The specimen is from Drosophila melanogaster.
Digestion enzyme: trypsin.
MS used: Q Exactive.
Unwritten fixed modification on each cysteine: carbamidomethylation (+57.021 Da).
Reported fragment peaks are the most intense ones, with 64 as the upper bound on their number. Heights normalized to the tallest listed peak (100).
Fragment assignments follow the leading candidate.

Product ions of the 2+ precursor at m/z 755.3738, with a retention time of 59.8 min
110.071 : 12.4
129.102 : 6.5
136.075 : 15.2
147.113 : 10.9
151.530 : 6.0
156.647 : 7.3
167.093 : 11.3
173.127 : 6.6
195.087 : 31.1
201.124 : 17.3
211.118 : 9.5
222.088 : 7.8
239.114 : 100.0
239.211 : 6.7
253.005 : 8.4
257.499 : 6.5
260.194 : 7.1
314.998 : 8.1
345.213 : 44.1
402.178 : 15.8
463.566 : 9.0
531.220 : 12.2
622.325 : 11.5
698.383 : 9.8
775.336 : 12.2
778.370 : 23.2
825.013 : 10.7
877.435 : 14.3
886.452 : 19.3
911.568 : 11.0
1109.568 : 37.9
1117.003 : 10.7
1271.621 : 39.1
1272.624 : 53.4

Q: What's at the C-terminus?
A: K (lysine).

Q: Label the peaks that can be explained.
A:
* 147.113 = y1 +K
* 345.213 = y3 +PT
* 622.325 = y5 +YN
* 1271.621 = y10
* 239.114 = b2 +TH
* 402.178 = b3 +Y
* 531.220 = b4 +E
* 775.336 = b6 +MI
* 129.102 = y1-H2O
* 211.118 = a2
* 110.071 = H immonium
* 136.075 = Y immonium
* 1272.624 = y10 M+1

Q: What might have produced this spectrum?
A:
  THYEMIIYNPTK, 0.99

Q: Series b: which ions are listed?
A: b2, b3, b4 and b6.